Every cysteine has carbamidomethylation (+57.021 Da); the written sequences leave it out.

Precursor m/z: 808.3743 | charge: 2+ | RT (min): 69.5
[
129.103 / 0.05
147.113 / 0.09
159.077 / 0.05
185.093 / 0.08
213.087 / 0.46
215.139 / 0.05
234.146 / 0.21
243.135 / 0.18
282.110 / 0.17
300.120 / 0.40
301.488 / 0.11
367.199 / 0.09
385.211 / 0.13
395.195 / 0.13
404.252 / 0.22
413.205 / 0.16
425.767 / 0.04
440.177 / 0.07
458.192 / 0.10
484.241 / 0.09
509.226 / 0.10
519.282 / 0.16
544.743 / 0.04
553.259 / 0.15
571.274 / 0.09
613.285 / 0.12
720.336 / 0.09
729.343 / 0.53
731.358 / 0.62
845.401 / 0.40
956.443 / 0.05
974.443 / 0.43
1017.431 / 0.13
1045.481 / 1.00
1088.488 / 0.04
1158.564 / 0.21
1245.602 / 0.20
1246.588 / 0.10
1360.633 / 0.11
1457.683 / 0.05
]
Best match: ASPDSIAENPDDGISK
Confidence: 99%
Elemental formula: C66H106N18O29
Theoretical neutral mass: 1614.7373 Da
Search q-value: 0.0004
Protein match: Activity dependent neuroprotector homeobox (ADNP, A0A8V0YNF3)
Species: Gallus gallus
Observed mass: 1614.734 Da
Identified fragments:
m/z 129.103: y1-H2O
m/z 147.113: y1
m/z 159.077: b2
m/z 185.093: int(SP)
m/z 213.087: int(PD)
m/z 234.146: y2
m/z 282.110: int(SPD-H2O)
m/z 300.120: int(SPD)
m/z 404.252: y4
m/z 413.205: int(PDSI)
m/z 440.177: b5-H2O
m/z 458.192: b5
m/z 484.241: int(PDSIA)
m/z 519.282: y5
m/z 553.259: b6-H2O
m/z 571.274: b6
m/z 613.285: int(PDSIAE)
m/z 720.336: y14-H2O++
m/z 729.343: y14++
m/z 731.358: y7
m/z 845.401: y8
m/z 956.443: y9-H2O
m/z 974.443: y9
m/z 1045.481: y10
m/z 1158.564: y11
m/z 1245.602: y12
m/z 1360.633: y13
m/z 1457.683: y14

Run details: Conditions of this sample: organism: Gallus gallus; fraction: high-pH fraction 7. Protease for the digest: trypsin. Instrument used: Q Exactive. Fragmentation used: HCD.